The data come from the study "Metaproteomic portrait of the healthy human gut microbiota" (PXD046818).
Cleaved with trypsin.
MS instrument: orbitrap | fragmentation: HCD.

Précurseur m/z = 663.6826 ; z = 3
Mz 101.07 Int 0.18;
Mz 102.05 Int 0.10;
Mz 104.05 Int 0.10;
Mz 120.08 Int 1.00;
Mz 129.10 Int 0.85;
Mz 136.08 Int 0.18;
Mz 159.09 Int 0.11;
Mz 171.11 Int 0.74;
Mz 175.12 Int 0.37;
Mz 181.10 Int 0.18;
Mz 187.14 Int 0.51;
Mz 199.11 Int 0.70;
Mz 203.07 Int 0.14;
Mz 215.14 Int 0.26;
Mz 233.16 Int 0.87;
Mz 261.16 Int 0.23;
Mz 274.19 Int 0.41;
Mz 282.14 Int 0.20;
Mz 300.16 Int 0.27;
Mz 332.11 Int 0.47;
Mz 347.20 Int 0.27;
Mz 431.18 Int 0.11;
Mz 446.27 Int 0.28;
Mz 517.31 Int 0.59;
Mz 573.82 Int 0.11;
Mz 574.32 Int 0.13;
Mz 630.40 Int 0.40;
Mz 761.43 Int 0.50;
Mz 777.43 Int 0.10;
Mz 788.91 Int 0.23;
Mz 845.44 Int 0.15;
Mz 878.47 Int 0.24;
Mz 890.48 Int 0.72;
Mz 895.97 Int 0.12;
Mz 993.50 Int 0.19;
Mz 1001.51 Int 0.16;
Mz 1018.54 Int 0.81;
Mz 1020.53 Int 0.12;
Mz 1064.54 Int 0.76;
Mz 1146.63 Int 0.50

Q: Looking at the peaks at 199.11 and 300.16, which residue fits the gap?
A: The gap equals 101.05 and corresponds to threonine (T), which has a residue mass of 101.05.

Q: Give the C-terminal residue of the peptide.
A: Arginine (R).

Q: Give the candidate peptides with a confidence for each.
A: TPTISDEVKQEMLAVATR 99%

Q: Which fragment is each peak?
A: immonium Q (101.07) | immonium E (102.05) | immonium M (104.05) | a2 (171.11) | y1 (175.12) | b2-H2O (181.10) | TI-CO internal (187.14) | b2 (199.11) | SD internal (203.07) | TI internal (215.14) | b3-H2O (282.14) | b3 (300.16) | SDE internal (332.11) | y3 (347.20) | SDEV internal (431.18) | y4 (446.27) | y5 (517.31) | y10++ (573.82) | y10++ isotope (574.32) | y6 (630.40) | y7 (761.43) | y14++ (788.91) | y15++ (845.44) | y8 (890.48) | y16++ (895.97) | y9-NH3 (1001.51) | y9 (1018.54) | y10 (1146.63)